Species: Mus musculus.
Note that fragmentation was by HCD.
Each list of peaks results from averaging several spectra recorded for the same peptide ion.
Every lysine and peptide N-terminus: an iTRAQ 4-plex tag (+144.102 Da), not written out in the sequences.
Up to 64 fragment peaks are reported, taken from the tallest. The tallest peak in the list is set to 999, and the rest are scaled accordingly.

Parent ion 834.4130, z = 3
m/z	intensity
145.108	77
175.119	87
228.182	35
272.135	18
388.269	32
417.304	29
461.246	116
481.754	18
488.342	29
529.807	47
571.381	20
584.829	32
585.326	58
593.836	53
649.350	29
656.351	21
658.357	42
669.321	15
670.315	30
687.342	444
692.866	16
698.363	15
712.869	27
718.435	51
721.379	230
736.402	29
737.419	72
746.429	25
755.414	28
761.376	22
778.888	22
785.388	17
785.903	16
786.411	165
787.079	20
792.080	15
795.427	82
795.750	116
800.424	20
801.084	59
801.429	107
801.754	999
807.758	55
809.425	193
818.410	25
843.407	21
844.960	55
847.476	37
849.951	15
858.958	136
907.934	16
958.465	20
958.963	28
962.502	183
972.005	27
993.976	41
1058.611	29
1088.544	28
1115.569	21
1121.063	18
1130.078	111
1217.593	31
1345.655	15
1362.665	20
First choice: KATEEDGS[Phospho]EQKVPEATNR - high, 99%
Molecular formula: C92[13C]9H170N28[15N]3O40P
Theoretical neutral mass: 2500.2172 Da
Share of listed intensity explained: 75%
Bond coverage: 12 of 17
Order taken from the database: T3-E4, G7-S8, P13-E14, A15-N17
Ions assigned:
  175.119 y1
  461.246 y4
  687.342 y6
  786.411 y7
  1058.611 y8
  529.807 y8(2+)
  593.836 y9(2+)
  658.357 y10(2+)
  417.304 b1
  488.342 b2
  718.435 b4
  847.476 b5
  962.502 b6
  481.754 b6(2+)
  272.135 y2-17
  670.315 y6-17
  584.829 y9-18(2+)
  585.326 y9-17(2+)
  649.350 y10-18(2+)
  692.866 y11-98(2+)
  721.379 y12-98(2+)
  778.888 y13-98(2+)
  843.407 y14-98(2+)
  958.465 y16-98(2+)
  993.976 y17-98(2+)
  571.381 b3-18
  1088.544 b8-98
  1217.593 b9-98
  1345.655 b10-98
  809.425 b11-98(2+)
  858.958 b12-98(2+)
  972.005 b14-98(2+)
  801.754 parent-98(3+)
  145.108 whole tag
  958.963 y16-98(2+) M+1